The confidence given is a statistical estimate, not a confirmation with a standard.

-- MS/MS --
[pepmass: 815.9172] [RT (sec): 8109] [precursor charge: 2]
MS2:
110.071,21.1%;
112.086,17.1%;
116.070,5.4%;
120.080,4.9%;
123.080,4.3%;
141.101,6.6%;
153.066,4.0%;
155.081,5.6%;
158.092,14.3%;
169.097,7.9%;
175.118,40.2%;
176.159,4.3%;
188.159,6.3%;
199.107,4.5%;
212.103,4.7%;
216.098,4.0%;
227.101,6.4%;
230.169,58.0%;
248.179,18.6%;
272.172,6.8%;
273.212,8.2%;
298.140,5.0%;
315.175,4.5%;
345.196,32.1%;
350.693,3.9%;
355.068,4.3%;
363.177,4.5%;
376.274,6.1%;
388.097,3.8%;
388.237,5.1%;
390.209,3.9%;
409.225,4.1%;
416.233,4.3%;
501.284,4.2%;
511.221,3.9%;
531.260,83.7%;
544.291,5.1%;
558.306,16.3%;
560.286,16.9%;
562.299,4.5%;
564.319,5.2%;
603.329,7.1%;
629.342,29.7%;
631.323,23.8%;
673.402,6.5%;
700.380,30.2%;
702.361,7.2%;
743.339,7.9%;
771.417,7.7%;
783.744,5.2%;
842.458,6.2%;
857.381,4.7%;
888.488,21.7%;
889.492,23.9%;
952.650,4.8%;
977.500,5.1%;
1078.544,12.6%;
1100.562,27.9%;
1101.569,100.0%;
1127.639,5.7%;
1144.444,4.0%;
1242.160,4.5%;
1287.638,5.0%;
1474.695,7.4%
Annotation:
175.118 → y1
390.209 → y3
673.402 → y6
888.488 → y8
1100.562 → y10
345.196 → b1
416.233 → b2
531.260 → b3
743.339 → b5
857.381 → b6
158.092 → y1-17
388.237 → a2
112.086 → imm(R-17)
230.169 → tag ion
889.492 → y8 13C
Matches:
#1 (tmt)-DADPDNTGLLSQR | 99%
Mass error: +2.3 ppm; Matched intensity: 42%; Cleavages seen: 8 of 12; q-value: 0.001

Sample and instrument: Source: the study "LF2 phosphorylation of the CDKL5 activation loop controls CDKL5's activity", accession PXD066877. The sample comes from Chlamydomonas reinhardtii. Sample conditions: method: TMT 6-plex, Q Exactive Plus. The digestion used trypsin. The method of fragmentation was HCD.